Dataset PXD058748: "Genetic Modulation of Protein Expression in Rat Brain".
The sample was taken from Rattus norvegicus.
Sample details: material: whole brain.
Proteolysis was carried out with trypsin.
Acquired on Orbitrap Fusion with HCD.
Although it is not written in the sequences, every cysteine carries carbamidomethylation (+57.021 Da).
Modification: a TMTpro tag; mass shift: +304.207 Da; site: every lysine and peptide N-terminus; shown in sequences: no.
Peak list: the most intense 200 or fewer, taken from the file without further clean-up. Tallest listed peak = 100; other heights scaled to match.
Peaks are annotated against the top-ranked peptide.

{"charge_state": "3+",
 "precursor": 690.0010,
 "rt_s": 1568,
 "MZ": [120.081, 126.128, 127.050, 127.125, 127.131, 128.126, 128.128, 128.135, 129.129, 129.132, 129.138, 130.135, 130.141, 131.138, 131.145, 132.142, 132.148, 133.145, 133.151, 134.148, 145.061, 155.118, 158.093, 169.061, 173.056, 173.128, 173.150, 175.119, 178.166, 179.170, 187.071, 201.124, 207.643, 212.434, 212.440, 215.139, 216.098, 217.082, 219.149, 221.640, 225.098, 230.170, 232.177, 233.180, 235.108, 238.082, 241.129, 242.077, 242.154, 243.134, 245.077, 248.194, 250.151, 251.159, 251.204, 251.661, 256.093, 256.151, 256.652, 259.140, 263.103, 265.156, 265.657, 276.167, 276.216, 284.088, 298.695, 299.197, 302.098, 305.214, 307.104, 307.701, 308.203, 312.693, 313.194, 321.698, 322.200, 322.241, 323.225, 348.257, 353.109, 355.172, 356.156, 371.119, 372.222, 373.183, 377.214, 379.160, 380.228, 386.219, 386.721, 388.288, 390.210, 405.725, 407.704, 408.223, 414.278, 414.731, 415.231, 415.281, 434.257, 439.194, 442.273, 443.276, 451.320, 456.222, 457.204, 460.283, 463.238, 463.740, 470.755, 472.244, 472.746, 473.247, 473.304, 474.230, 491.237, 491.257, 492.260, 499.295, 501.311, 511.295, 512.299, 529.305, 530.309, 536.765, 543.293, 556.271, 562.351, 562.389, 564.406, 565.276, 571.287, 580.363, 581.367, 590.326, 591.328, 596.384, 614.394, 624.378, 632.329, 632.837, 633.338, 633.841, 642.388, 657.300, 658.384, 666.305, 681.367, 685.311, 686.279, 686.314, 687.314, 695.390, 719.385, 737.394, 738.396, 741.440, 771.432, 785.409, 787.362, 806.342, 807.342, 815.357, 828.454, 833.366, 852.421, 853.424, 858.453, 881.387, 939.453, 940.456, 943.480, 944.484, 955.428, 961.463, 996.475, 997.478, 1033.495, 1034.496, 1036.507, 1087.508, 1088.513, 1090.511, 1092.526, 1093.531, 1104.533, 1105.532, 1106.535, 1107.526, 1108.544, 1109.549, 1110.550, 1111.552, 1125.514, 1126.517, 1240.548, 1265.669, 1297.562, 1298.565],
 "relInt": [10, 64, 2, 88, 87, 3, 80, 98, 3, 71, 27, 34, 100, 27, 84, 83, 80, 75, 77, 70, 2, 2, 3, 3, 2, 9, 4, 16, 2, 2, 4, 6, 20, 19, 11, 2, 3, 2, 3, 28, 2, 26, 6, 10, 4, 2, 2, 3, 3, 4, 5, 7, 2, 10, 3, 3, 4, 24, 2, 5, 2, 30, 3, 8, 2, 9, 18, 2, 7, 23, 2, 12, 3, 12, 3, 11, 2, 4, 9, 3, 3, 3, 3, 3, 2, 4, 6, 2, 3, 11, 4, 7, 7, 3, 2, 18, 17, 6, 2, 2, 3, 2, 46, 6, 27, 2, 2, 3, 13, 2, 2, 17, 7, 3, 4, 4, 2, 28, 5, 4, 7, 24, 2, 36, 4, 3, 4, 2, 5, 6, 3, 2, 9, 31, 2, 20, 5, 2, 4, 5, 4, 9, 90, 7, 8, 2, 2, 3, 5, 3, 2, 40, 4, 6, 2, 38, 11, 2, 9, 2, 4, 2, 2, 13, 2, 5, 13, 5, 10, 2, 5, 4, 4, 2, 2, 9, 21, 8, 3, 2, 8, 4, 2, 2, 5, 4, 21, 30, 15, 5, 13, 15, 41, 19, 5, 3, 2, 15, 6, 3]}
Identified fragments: 175.119 y1, 276.167 y2, 390.210 y3, 491.257 y4, 590.326 y5, 737.394 y6, 852.421 y7, 939.453 y8, 996.475 y9, 1125.514 y10, 1240.548 y11, 1297.562 y12, 442.273 b1, 221.640 b1(2+), 529.305 b2, 265.156 b2(2+), 642.388 b3, 321.698 b3(2+), 771.432 b4, 386.219 b4(2+), 828.454 b5, 414.731 b5(2+), 943.480 b6, 472.244 b6(2+), 536.765 b7(2+), 565.276 b8(2+), 666.305 b10(2+), 158.093 y1-17, 259.140 y2-17, 373.183 y3-17, 473.247 y4-18, 474.230 y4-17, 719.385 y6-18, 511.295 b2-18, 256.151 b2-18(2+), 624.378 b3-18, 312.693 b3-18(2+), 377.214 b4-18(2+), 405.725 b5-18(2+), 463.238 b6-18(2+), 556.271 b8-18(2+), 657.300 b10-18(2+), 414.278 a1, 501.311 a2, 614.394 a3, 1034.496 precursor(2+), 127.050 int. GS-18, 145.061 int. GS, 169.061 int. EG-18, 173.056 int. GD, 173.128 int. SL-28, 187.071 int. EG, 201.124 int. SL, 215.139 int. LE-28, 216.098 int. TN, 217.082 int. DE-28, 235.108 int. DF-28, 243.134 int. LE, 245.077 int. DE, 263.103 int. DF, 284.088 int. EGD-18, 302.098 int. EGD, 120.081 F immonium, 305.214 whole tag, 126.128 reporter ion, 127.125 reporter ion, 127.131 reporter ion, 128.126 reporter ion, 128.128 reporter ion, 128.135 reporter ion, 129.129 reporter ion, 129.132 reporter ion, 129.138 reporter ion, 130.135 reporter ion, 130.141 reporter ion, 131.138 reporter ion, 131.145 reporter ion, 132.142 reporter ion, 132.148 reporter ion, 133.145 reporter ion, 133.151 reporter ion, 134.148 reporter ion, 256.652 b2-18(2+) isotope, 265.657 b2(2+) isotope, 313.194 b3-18(2+) isotope, 322.200 b3(2+) isotope, 386.721 b4(2+) isotope, 415.231 b5(2+) isotope, 415.281 a1 isotope, 443.276 b1 isotope, 463.740 b6-18(2+) isotope, 472.746 b6(2+) isotope, 492.260 y4 isotope, 512.299 b2-18 isotope, 530.309 b2 isotope, 591.328 y5 isotope, 738.396 y6 isotope, 853.424 y7 isotope, 940.456 y8 isotope, 944.484 b6 isotope, 997.478 y9 isotope, 1126.517 y10 isotope, 1298.565 y12 isotope
Interpretation: HSLEGDEGSDFVTNTR (0.99)
PTMs: only the fixed ones; Formula: C80[13C]7H135N23[15N]2O33; Theoretical neutral mass: 2066.9830 Da; Intensity explained: 70%; Observed mass: 2066.981 Da; Residues the ladder does not order: none